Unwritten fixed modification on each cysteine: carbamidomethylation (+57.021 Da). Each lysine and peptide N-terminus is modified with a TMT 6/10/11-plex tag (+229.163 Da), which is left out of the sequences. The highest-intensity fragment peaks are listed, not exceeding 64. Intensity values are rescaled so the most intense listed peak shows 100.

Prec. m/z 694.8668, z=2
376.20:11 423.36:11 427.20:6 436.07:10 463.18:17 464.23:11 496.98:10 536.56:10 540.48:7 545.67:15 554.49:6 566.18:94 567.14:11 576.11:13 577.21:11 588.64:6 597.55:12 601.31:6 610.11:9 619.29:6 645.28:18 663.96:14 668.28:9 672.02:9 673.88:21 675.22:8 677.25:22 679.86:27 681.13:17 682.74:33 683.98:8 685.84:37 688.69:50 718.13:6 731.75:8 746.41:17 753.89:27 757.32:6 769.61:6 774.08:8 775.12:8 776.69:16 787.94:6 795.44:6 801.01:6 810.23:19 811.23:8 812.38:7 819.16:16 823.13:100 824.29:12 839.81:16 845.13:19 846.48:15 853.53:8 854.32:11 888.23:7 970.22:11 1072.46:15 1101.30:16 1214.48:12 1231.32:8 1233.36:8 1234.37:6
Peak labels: 566.18 (y4) | 681.13 (y5) | 463.18 (y7(2+)) | 1072.46 (y8) | 536.56 (y8(2+)) | 823.13 (b5) | 970.22 (b6) | 1101.30 (b7) | 1214.48 (b8) | 436.07 (a2) | 685.84 (p-H2O(2+)) | 567.14 (y4 iso1) | 824.29 (b5 iso1)
Putative peptide: SFLMDFMLR (99%)
Mass error: -0.3 ppm
Matched intensity: 37%
Bond coverage: 7 of 8
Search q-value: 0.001
Protein match: Atlastin-1 (Atl1, Q8BH66)
Species: Mus musculus
Neutral mass: 1387.719 Da
Order taken from the database: L3-M4

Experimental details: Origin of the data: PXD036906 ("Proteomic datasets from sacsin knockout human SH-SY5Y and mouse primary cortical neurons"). Sample organism: Mus musculus. Proteins were proteolysed with trypsin. Spectra were acquired by CID fragmentation. The fragment scans are low resolution (about ±0.5 m/z).